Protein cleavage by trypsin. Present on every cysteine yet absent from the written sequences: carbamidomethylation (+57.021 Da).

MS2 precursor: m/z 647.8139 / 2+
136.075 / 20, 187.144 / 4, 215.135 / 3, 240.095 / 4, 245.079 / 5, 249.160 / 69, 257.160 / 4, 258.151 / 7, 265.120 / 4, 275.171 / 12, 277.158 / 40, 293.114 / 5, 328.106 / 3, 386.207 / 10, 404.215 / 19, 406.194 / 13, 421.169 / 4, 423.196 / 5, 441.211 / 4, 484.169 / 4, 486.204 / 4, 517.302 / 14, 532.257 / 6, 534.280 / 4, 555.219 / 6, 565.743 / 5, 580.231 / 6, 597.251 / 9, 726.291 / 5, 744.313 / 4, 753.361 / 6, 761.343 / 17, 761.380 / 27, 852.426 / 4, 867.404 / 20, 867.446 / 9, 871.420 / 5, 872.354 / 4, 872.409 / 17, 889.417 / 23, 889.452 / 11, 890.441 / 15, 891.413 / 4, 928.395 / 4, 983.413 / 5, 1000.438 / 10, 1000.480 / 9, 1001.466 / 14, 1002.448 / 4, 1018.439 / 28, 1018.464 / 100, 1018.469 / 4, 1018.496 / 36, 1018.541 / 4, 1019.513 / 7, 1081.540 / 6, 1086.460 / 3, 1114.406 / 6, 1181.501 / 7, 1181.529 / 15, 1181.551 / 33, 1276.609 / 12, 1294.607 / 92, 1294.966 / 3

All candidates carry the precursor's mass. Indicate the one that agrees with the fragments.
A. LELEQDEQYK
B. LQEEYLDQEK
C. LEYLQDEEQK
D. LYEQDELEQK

Result: D, LYEQDELEQK. b and y ion matches: 1 for A, 3 for B, 6 for C and 10 for D.

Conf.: 0.99
Peak assignments: 249.160 is a2; 277.158 is b2; 761.380 is y6; 889.417 is y7; 136.075 is Y immonium; 404.215 is y3; 872.409 is y7-NH3; 1181.529 is y9; 517.302 is y4; 406.194 is b3; 275.171 is y2; 1000.438 is y8-H2O; 386.207 is y3-H2O; 871.420 is y7-H2O; 891.413 is b7; 1018.469 is y8; 1002.448 is b8-H2O; 421.169 is YEQ internal; 257.160 is y2-H2O